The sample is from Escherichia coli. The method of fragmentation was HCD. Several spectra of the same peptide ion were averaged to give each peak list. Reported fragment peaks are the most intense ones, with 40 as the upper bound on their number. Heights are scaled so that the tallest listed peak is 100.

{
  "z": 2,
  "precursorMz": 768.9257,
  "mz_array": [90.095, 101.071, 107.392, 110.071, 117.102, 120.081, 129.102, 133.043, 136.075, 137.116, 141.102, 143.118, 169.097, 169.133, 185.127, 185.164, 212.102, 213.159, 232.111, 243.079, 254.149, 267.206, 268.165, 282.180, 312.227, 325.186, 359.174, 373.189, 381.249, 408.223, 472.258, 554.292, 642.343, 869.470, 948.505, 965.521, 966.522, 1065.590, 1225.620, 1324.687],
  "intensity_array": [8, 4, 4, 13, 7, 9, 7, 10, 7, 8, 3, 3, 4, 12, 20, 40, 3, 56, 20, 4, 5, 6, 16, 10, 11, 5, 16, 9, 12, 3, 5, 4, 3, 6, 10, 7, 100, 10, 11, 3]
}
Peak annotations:
y(1) +R(+10)	185.127
y(5)	642.343
y(8) +VGA	869.470
y(9) +P	966.522
y(10) +V	1065.590
y(11) +C(cam)	1225.620
y(12) +V	1324.687
b(2) +VL	213.159
b(3) +V	312.227
b(4) +C(cam)	472.258
y(9)-H2O	948.505
a(2)	185.164
internal PVG	254.149
internal PVGA	325.186
internal VC(cam)V	359.174
internal LVC(cam)	373.189
internal PVGATQ	554.292
Imm-Q	101.071
Imm-C(cam)	133.043
Likeliest peptide: VLVC(cam)VPVGATQVER(+10)
Posterior probability: 99%
Next best: nothing close
Chemical formula: C60[13C]6H115N15[15N]4O20S
Calculated mass: 1535.8369 Da
Intensity explained: 66%
Backbone bonds with an ion: 7 of 13
Protein: Cell shape-determining protein MreB (mreB, P0A9X4)
Protein's organism: Escherichia coli
Order not shown by the fragments: V1-L2, V7-A9, T10-E13